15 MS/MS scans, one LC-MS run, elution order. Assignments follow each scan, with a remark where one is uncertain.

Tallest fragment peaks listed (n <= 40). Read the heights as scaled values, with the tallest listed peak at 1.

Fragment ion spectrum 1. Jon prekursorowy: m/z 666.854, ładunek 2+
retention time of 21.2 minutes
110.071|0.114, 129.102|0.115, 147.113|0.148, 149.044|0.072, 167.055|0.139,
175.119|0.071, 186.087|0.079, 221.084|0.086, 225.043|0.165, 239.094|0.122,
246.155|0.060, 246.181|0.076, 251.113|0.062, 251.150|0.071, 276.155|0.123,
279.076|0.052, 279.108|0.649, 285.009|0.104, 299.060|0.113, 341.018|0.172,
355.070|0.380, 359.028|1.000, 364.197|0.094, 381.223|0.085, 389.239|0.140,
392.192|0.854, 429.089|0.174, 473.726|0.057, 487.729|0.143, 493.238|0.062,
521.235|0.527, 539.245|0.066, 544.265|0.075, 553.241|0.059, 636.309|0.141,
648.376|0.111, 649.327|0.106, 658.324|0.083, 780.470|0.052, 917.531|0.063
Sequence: NATEHVQGHLVK (confidence 90%)
PTMs: none | Theoretical neutral mass: 1331.6946 Da | Intensity explained: 13% | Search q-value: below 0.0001 | Order not shown by the fragments: N1-A2, T3-E4, V6-H9
Fragment annotation: y1 = 147.113 | b9²⁺ = 487.729 | y1-H2O = 129.102 | immonium H = 110.071 | b2 = 186.087 | y2 = 246.181 | b10²⁺ = 544.265 | y8 = 917.531 | b5 = 553.241 | y7 = 780.470

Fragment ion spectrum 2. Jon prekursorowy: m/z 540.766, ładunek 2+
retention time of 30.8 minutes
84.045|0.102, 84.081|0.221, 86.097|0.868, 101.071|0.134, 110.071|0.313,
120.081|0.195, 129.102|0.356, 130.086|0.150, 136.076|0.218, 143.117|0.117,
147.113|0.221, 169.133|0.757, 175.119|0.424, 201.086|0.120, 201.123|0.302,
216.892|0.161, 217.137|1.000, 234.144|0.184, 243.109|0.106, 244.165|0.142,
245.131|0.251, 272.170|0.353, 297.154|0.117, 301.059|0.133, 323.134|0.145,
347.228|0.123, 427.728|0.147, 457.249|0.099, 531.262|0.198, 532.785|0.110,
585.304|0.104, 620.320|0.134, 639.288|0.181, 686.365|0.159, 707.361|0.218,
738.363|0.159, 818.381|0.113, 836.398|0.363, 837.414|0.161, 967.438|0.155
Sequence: IMESGSELSK (confidence 99%)
PTMs: none | Theoretical neutral mass: 1079.5169 Da | Intensity explained: 47% | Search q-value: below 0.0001 | Order not shown by the fragments: G5-E7
Fragment annotation: a2 = 217.137 | immonium L/I = 86.097 | y8 = 836.398 | y1-H2O = 129.102 | b2 = 245.131 | y1 = 147.113 | immonium K-NH3 = 84.081 | y7 = 707.361 | y2 = 234.144 | y9 = 967.438 | y1-NH3 = 130.086 | y6 = 620.320 | y3 = 347.228 | y8-H2O = 818.381 | immonium E-H2O = 84.045

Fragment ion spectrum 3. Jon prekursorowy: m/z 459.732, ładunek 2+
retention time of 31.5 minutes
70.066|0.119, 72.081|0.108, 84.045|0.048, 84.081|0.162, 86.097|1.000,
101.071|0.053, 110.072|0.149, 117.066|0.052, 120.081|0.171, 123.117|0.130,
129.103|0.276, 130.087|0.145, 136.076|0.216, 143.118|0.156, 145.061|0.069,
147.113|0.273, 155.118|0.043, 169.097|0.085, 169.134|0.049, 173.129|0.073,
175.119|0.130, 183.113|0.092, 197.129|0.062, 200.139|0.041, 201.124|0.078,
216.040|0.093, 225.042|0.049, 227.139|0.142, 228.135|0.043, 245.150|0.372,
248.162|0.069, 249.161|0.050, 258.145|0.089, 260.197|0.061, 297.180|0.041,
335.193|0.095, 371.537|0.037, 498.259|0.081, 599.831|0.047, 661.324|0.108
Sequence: SGLYYSTK (confidence 99%)
PTMs: none | Theoretical neutral mass: 917.4494 Da | Intensity explained: 51% | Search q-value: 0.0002 | Order not shown by the fragments: S1-G2
Fragment annotation: immonium L/I = 86.097 | y1-H2O = 129.103 | y1 = 147.113 | immonium Y = 136.076 | immonium K-NH3 = 84.081 | y1-NH3 = 130.087 | y5 = 661.324 | y3 = 335.193 | b3 = 258.145 | y4 = 498.259 | y2 = 248.162 | b2 = 145.061 | a2 = 117.066

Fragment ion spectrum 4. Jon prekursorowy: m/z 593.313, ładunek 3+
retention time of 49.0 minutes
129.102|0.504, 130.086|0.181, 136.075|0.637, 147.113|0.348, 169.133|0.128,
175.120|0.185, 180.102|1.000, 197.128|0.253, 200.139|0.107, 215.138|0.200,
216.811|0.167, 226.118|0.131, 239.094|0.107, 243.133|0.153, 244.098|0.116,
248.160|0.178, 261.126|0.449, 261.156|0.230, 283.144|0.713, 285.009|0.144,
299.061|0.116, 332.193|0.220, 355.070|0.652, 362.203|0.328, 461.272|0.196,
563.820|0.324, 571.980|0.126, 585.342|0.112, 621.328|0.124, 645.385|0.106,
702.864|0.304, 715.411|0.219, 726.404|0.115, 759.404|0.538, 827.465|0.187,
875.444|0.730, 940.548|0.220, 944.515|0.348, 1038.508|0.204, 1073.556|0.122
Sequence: LM[Oxidation]IYDARPSVNAVANK (confidence 99%)
PTMs: oxidation on M2 | Theoretical neutral mass: 1776.9193 Da | Intensity explained: 35% | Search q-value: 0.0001 | Order not shown by the fragments: L1-M2, A6-S9, V10-V13
Fragment annotation: immonium Y = 136.075 | y1-H2O = 129.102 | b2 = 261.126 | y1 = 147.113 | y11²⁺ = 563.820 | y13²⁺ = 702.864 | b2-CH4SO = 197.128 | y2 = 261.156 | y3 = 332.193 | y7 = 715.411 | y1-NH3 = 130.086 | precursor-CH4SO³⁺ = 571.980 | y12²⁺ = 621.328
Likely also present: FYDDAIVSQK (2+, m/z 593.29): y3 = 362.203 | y4 = 461.272 | y8 = 875.444 | y9 = 1038.508

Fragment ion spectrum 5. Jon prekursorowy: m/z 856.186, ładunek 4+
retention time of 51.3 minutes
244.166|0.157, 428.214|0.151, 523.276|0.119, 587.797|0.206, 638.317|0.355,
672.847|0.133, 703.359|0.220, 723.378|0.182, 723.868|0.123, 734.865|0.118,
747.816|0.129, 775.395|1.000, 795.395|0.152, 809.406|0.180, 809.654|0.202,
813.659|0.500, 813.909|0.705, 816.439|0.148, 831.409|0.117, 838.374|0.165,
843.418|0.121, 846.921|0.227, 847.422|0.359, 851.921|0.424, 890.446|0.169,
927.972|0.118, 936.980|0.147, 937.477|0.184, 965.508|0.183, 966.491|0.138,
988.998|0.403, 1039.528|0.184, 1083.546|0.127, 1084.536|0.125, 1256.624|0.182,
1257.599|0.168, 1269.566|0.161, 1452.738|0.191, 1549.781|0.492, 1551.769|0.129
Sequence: GLPTQQKPDLHETPTTQPPVSESHLAELQDK (confidence 90%)
PTMs: none | Theoretical neutral mass: 3420.7161 Da | Intensity explained: 64% | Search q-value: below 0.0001 | Order not shown by the fragments: G1-L2, P3-K7, P8-D9, L10-E12, P14-Q17, P19-V20, S21-H24, A26-K31
Fragment annotation: y14²⁺ = 775.395 | b15-NH3²⁺ = 813.909 | y29⁴⁺ = 813.659 | y14 = 1549.781 | precursor-NH3⁴⁺ = 851.921 | y18²⁺ = 988.998 | y6 = 703.359 | y13 = 1452.738 | y19²⁺ = 1039.528 | b17²⁺ M+1 = 937.477 | b9 = 965.508 | b13²⁺ = 723.378 | y11 = 1256.624 | y24³⁺ = 890.446 | internal PTTQ = 428.214 | y7 = 816.439 | b17²⁺ = 936.980 | b12²⁺ = 672.847 | b20²⁺ = 1083.546 | y29³⁺ = 1084.536 | b17-H2O²⁺ = 927.972

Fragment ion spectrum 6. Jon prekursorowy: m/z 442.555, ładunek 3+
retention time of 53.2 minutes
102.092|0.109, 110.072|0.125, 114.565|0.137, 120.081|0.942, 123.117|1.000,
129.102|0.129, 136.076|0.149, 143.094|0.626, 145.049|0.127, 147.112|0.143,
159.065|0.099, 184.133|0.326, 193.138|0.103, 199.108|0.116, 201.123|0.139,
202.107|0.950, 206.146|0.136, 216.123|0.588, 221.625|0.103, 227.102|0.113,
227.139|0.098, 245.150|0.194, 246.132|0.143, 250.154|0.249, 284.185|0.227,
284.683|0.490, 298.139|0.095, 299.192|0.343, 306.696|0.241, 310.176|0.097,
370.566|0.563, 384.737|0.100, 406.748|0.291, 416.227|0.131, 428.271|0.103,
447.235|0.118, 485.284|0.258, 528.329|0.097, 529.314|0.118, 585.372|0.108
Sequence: FPEAFSSIHYK (confidence 90%)
PTMs: none | Theoretical neutral mass: 1324.6452 Da | Intensity explained: 17% | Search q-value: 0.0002 | Order not shown by the fragments: F1-I8
Fragment annotation: immonium F = 120.081 | immonium Y = 136.076 | y1 = 147.112 | y1-H2O = 129.102 | immonium H = 110.072 | y3 = 447.235 | y2 = 310.176

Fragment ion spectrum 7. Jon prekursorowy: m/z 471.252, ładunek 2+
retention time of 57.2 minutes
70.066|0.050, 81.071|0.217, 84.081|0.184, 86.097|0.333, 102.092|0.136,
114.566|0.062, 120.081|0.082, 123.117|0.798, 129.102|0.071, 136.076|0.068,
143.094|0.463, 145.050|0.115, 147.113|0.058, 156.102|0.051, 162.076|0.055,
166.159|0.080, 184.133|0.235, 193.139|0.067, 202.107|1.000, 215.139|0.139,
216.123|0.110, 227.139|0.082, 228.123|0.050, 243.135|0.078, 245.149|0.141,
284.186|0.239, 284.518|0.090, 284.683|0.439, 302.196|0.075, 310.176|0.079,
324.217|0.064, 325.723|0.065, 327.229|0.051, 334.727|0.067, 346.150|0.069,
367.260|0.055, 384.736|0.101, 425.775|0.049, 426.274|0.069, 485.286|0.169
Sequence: LEFIEYK (confidence 90%)
PTMs: none | Theoretical neutral mass: 940.4906 Da | Intensity explained: 17% | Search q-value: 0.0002 | Order not shown by the fragments: L1-E2, F3-E5
Fragment annotation: immonium L/I = 86.097 | immonium K-NH3 = 84.081 | a2 = 215.139 | immonium F = 120.081 | y2 = 310.176 | b2 = 243.135 | y1-H2O = 129.102 | immonium Y = 136.076 | y1 = 147.113

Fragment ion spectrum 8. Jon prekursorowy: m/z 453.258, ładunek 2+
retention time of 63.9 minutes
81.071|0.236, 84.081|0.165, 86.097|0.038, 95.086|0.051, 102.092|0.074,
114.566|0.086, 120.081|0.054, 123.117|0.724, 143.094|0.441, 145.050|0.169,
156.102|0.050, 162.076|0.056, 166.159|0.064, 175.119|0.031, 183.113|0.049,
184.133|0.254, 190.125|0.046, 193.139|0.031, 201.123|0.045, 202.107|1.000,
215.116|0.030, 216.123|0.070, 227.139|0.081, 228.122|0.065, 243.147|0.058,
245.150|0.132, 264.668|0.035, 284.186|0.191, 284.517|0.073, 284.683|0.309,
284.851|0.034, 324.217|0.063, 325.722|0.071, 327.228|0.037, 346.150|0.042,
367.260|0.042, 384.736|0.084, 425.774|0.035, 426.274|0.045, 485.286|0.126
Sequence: EVEFLLR (confidence 60%)
Fragment annotation: immonium F = 120.081 | a2 = 201.123 | immonium L/I = 86.097 | y1 = 175.119

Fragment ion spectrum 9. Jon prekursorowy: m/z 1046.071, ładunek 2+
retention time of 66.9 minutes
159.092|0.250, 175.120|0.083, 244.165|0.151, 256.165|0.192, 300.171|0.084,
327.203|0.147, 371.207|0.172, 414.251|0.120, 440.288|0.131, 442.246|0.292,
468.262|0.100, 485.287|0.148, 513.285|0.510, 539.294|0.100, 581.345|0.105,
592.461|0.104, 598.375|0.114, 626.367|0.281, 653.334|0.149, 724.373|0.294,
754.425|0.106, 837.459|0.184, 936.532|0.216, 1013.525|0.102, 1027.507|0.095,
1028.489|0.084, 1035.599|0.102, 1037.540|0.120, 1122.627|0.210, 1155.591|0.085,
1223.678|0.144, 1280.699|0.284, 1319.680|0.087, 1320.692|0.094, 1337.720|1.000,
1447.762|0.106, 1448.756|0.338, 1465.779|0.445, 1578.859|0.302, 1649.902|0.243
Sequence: AALWALQGGTSVVIANGTHPK (confidence 99%)
PTMs: none | Theoretical neutral mass: 2090.1273 Da | Intensity explained: 84% | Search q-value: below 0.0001 | Order not shown by the fragments: A1-L3, G17-H19, P20-K21
Fragment annotation: y14 = 1337.720 | b5 = 513.285 | y15 = 1465.779 | y15-NH3 = 1448.756 | y16 = 1578.859 | y7 = 724.373 | b4 = 442.246 | y13 = 1280.699 | b6 = 626.367 | immonium W = 159.092 | y17 = 1649.902 | y9 = 936.532 | y11 = 1122.627 | b3 = 256.165 | y8 = 837.459 | internal ALW = 371.207 | y2 = 244.165 | y6 = 653.334 | a5 = 485.287 | y12 = 1223.678 | a4 = 414.251 | a6 = 598.375 | b7 = 754.425 | y15-H2O = 1447.762 | y10 = 1035.599 | y5 = 539.294 | y14-NH3 = 1320.692 | internal LW = 300.171

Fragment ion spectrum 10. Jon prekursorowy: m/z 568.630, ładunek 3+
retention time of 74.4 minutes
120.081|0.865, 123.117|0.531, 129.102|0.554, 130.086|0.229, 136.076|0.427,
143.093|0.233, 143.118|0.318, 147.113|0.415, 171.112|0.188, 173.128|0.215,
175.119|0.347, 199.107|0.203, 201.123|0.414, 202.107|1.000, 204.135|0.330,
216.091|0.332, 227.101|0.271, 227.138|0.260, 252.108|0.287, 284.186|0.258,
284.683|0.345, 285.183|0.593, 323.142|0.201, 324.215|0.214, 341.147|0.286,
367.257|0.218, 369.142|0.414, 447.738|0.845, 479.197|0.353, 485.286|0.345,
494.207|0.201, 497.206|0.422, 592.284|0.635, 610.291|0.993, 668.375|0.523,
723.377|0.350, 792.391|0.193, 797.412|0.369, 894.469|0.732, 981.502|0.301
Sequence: HNASSLLSPEGFFLGK (confidence 99%)
PTMs: none | Theoretical neutral mass: 1702.8679 Da | Intensity explained: 63% | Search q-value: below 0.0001 | Order not shown by the fragments: H1-N2, G11-L14
Fragment annotation: b6 = 610.291 | immonium F = 120.081 | y8²⁺ = 447.738 | y8 = 894.469 | b6-H2O = 592.284 | y1-H2O = 129.102 | y6 = 668.375 | b5 = 497.206 | y1 = 147.113 | internal SL = 201.123 | y7 = 797.412 | b5-H2O = 479.197 | b7 = 723.377 | y2 = 204.135 | internal LG-CO = 143.118 | y9 = 981.502 | b2 = 252.108 | internal PE = 227.101 | y1-NH3 = 130.086 | internal SL-CO = 173.128 | internal PE-CO = 199.107 | b3 = 323.142 | b8-H2O = 792.391 | internal LG = 171.112

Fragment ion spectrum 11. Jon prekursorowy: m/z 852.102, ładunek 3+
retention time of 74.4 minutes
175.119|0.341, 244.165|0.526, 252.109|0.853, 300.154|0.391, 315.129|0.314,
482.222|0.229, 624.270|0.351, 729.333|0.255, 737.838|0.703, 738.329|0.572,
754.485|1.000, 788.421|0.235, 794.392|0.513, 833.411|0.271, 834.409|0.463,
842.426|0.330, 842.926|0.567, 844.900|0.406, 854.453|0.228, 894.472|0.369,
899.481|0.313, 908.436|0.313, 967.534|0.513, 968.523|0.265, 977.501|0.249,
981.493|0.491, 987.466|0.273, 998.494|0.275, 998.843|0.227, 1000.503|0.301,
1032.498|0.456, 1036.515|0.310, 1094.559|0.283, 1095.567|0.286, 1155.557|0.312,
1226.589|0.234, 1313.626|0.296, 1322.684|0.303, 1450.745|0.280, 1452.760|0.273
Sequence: HTQHREDDDLLNLIDAPDVLPK (confidence 90%)
PTMs: none | Theoretical neutral mass: 2553.2823 Da | Intensity explained: 27% | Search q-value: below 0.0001 | Order not shown by the fragments: H1-Q3, H4-L10, L11-N12, A16-L20, P21-K22
Fragment annotation: b12²⁺ = 737.838 | y2 = 244.165 | b13²⁺ = 794.392 | y9 = 967.534 | internal IDA = 300.154 | b10²⁺ = 624.270 | b15²⁺ = 908.436 | y19²⁺ = 1094.559 | b12-NH3²⁺ = 729.333 | y8 = 854.453

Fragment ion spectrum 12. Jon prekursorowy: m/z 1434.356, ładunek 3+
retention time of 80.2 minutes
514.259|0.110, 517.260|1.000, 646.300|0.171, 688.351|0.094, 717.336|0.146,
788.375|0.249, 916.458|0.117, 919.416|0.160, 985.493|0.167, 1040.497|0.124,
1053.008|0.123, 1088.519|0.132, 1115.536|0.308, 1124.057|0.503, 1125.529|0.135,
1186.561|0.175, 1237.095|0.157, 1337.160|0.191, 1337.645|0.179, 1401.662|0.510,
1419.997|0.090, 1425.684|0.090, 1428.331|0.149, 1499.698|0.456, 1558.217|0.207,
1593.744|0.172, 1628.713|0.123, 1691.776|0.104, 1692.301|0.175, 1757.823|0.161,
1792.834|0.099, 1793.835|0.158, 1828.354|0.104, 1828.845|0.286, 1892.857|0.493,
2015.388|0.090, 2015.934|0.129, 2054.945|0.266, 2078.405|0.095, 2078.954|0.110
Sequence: RDLESLRDYVQSQLQGSEAAPETVEPSEAPVMAAEPTGDK (confidence 90%)
PTMs: none | Theoretical neutral mass: 4300.0441 Da | Intensity explained: 80% | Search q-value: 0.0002 | Order not shown by the fragments: R1-E4, S5-D8, Y9-Q11, S12-Q15, G16-E18, P21-E22, T23-V24, P26-E28, P30-V31, P36-K40
Fragment annotation: y5 = 517.260 | b25²⁺ = 1401.662 | b20²⁺ = 1124.057 | b35²⁺ = 1892.857 | y15 = 1499.698 | y11 = 1115.536 | y18 = 1828.845 | y20 = 2054.945 | y8 = 788.375 | b28²⁺ = 1558.217 | b24²⁺ = 1337.160 | y12 = 1186.561 | b29²⁺ = 1593.744 | y6 = 646.300 | b8 = 985.493 | y9 = 919.416 | b22²⁺ = 1237.095 | precursor-H2O³⁺ = 1428.331 | y7 = 717.336 | b19²⁺ = 1088.519 | b18²⁺ = 1053.008 | y16 = 1628.713 | b15²⁺ = 916.458 | b4 = 514.259 | b34²⁺ = 1828.354 | b33²⁺ = 1792.834 | b11²⁺ = 688.351

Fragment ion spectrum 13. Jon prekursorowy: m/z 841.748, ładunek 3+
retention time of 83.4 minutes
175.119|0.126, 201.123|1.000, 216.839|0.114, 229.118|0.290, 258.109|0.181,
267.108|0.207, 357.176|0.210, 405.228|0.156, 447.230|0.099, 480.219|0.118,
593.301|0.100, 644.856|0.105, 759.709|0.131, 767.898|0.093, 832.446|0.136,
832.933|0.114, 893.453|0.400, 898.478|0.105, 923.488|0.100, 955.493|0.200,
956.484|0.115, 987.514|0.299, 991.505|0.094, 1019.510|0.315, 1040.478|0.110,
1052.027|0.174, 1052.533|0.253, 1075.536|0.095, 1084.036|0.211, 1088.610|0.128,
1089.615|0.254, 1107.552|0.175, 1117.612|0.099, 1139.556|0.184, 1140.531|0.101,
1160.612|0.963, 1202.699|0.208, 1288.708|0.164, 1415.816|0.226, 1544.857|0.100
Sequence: DIQEGADM[Oxidation]LM[Oxidation]VKPGLPYLDMVR (confidence 90%)
PTMs: oxidation on M8 and oxidation on M10 | Theoretical neutral mass: 2522.2219 Da | Intensity explained: 62% | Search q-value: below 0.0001 | Order not shown by the fragments: D1-I2, G5-V11, P13-L15, P16-D19, M20-V21
Fragment annotation: a2 = 201.123 | y10 = 1160.612 | y7 = 893.453 | y18²⁺ = 1019.510 | y18-CH4SO²⁺ = 987.514 | b2 = 229.118 | y19-CH4SO²⁺ M+1 = 1052.533 | y19²⁺ = 1084.036 | b3 = 357.176 | y20-NH3²⁺ = 1139.556 | internal QE = 258.109 | y19-CH4SO²⁺ = 1052.027 | y11 = 1288.708 | y3 = 405.228 | y1 = 175.119 | y11²⁺ = 644.856 | y7²⁺ = 447.230

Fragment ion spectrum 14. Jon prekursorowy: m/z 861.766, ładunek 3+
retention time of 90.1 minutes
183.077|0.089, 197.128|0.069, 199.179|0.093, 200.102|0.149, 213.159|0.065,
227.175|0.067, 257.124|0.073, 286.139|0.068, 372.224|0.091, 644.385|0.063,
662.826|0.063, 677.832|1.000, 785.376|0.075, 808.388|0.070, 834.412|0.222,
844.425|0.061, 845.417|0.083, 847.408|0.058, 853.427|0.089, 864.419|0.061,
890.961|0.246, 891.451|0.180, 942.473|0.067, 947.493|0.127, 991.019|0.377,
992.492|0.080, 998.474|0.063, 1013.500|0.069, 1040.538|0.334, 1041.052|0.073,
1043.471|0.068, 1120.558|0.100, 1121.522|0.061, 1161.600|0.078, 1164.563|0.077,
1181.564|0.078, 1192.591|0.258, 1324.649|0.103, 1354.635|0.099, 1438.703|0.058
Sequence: AQGSC[Carbamidomethyl]VSLIVVDPEADRFFSMVR (confidence 90%)
PTMs: carbamidomethylation on C5 | Theoretical neutral mass: 2582.2621 Da | Intensity explained: 65% | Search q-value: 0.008 | Order not shown by the fragments: A1-Q2, V10-D12, P13-R23
Fragment annotation: y11²⁺ = 677.832 | y17²⁺ = 991.019 | y18²⁺ = 1040.538 | y21²⁺ = 1192.591 | y15²⁺ = 890.961 | y14²⁺ = 834.412 | b2 = 200.102 | y16²⁺ = 947.493 | y19²⁺ = 1120.558 | y11 = 1354.635 | internal LI-CO = 199.179 | b2-NH3 = 183.077 | b3 = 257.124 | internal LI = 227.175 | internal IV = 213.159 | b14-NH3 = 1438.703

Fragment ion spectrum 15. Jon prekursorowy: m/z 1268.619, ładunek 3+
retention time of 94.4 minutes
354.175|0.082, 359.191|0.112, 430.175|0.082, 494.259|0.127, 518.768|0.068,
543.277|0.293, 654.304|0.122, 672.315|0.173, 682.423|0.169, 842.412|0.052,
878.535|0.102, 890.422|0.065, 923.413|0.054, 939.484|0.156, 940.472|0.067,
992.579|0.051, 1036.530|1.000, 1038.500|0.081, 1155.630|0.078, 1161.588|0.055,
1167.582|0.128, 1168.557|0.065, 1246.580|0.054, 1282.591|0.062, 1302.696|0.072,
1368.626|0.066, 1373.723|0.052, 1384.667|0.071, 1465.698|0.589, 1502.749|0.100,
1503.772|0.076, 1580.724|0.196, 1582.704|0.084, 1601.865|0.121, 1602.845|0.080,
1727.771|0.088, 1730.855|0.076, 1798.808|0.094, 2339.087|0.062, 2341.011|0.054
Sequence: LVLNKNPVNYFAEVEQM[Oxidation]AFDPSNMPPGIEPSPDK (confidence 99%)
PTMs: oxidation on M17 | Theoretical neutral mass: 3802.8222 Da | Intensity explained: 77% | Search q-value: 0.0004 | Order not shown by the fragments: L1-N6, P7-V8, A12-V14, E15-M17, S22-N23, G27-I28, P30-S31, P32-K34
Fragment annotation: y10 = 1036.530 | y14 = 1465.698 | y5 = 543.277 | y15 = 1580.724 | y6 = 672.315 | b6 = 682.423 | y9 = 939.484 | y11 = 1167.582 | internal PPGIE = 494.259 | y6-H2O = 654.304 | b14 = 1601.865 | y3 = 359.191 | b8 = 878.535 | y17 = 1798.808 | y16 = 1727.771 | internal PSNM = 430.175 | b10 = 1155.630 | b11 = 1302.696 | b24²⁺ = 1384.667 | y10²⁺ = 518.768 | y13 = 1368.626 | y8 = 842.412 | b9 = 992.579

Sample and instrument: The biological source of the sample is Mus musculus. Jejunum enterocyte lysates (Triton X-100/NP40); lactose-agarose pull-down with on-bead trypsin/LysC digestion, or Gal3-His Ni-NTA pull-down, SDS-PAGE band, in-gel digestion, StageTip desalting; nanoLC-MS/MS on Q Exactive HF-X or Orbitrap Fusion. Recorded for this sample: strain: C57BL/6; material: jejunum enterocytes. The proteins underwent trypsin digestion. Precursors were fragmented using HCD.